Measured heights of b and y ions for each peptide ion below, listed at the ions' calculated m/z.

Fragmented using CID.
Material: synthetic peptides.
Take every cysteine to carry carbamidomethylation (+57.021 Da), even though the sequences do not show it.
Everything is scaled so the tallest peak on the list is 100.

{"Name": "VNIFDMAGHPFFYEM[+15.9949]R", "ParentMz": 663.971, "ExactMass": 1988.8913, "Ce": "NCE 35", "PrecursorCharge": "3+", "mz": [214.119, 307.634, 322.154, 327.203, 381.168, 451.197, 454.702, 474.271, 493.232, 503.229, 541.758, 571.758, 589.298, 600.269, 614.260, 615.292, 635.787, 688.826, 701.308, 720.339, 758.821, 761.329, 770.358, 791.376, 832.355, 834.879, 848.397, 888.897, 908.397, 945.919, 985.456, 1005.450, 1082.509, 1142.509, 1199.530, 1376.646], "rel": [11, 1, 1, 7, 1, 1, 1, 2, 1, 3, 1, 2, 2, 13, 1, 1, 13, 1, 14, 1, 45, 2, 1, 2, 100, 2, 1, 83, 1, 14, 1, 2, 1, 1, 1, 1], "ann": ["b(2)", "y(4) 2+", "y(2)", "b(3)", "y(5) 2+", "y(3)", "y(6) 2+", "b(4)", "b(9) 2+", "y(7) 2+", "b(10) 2+", "y(8) 2+", "b(5)", "y(9) 2+", "y(4)", "b(11) 2+", "y(10) 2+", "b(12) 2+", "y(11) 2+", "b(6)", "y(12) 2+", "y(5)", "b(13) 2+", "b(7)", "y(13) 2+", "b(14) 2+", "b(8)", "y(14) 2+", "y(6)", "y(15) 2+", "b(9)", "y(7)", "b(10)", "y(8)", "y(9)", "b(12)"]}

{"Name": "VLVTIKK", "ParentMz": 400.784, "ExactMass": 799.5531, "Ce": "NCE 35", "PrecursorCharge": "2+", "mz": [147.113, 213.160, 245.173, 275.208, 294.708, 312.228, 327.731, 351.250, 388.292, 413.276, 489.340, 526.360, 588.408, 654.455, 701.492], "rel": [3, 36, 1, 1, 5, 4, 1, 8, 3, 1, 26, 3, 100, 1, 8], "ann": ["y(1)", "b(2)", "y(4) 2+", "y(2)", "y(5) 2+", "b(3)", "b(6) 2+", "y(6) 2+", "y(3)", "b(4)", "y(4)", "b(5)", "y(5)", "b(6)", "y(6)"]}

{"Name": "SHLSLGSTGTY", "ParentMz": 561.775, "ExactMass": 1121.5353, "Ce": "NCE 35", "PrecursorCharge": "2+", "mz": [182.081, 225.098, 283.129, 338.182, 340.150, 392.203, 420.714, 425.214, 441.198, 471.238, 518.259, 528.230, 538.298, 585.251, 595.320, 682.352, 698.336, 783.400, 785.368, 840.421, 898.452, 941.469, 1035.510], "rel": [42, 8, 18, 10, 14, 2, 4, 14, 34, 82, 1, 14, 33, 31, 25, 43, 15, 29, 7, 29, 4, 100, 1], "ann": ["y(1)", "b(2)", "y(2)", "b(3)", "y(3)", "b(8) 2+", "b(9) 2+", "b(4)", "y(4)", "b(10) 2+", "y(10) 2+", "y(5)", "b(5)", "y(6)", "b(6)", "b(7)", "y(7)", "b(8)", "y(8)", "b(9)", "y(9)", "b(10)", "y(10)"]}

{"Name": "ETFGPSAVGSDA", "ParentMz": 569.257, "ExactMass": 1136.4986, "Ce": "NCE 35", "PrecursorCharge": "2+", "mz": [205.082, 231.098, 292.114, 349.135, 378.166, 435.187, 448.204, 519.241, 532.240, 606.273, 619.272, 690.309, 703.326, 760.347, 789.378, 846.399, 907.416, 933.431, 1008.463, 1048.458], "rel": [9, 1, 3, 50, 5, 5, 49, 8, 17, 1, 6, 49, 8, 21, 100, 9, 1, 12, 1, 5], "ann": ["y(2)", "b(2)", "y(3)", "y(4)", "b(3)", "b(4)", "y(5)", "y(6)", "b(5)", "y(7)", "b(6)", "b(7)", "y(8)", "y(9)", "b(8)", "b(9)", "y(10)", "b(10)", "y(11)", "b(11)"]}

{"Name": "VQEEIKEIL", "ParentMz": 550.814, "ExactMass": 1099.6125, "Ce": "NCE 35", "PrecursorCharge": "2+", "mz": [228.134, 245.186, 357.177, 374.229, 428.724, 437.250, 485.266, 486.219, 501.279, 502.324, 599.304, 615.408, 727.398, 744.450, 856.441, 873.493, 969.525, 1001.551], "rel": [36, 8, 12, 3, 18, 1, 81, 30, 10, 23, 39, 14, 7, 15, 70, 100, 67, 1], "ann": ["b(2)", "y(2)", "b(3)", "y(3)", "b(7) 2+", "y(7) 2+", "b(8) 2+", "b(4)", "y(8) 2+", "y(4)", "b(5)", "y(5)", "b(6)", "y(6)", "b(7)", "y(7)", "b(8)", "y(8)"]}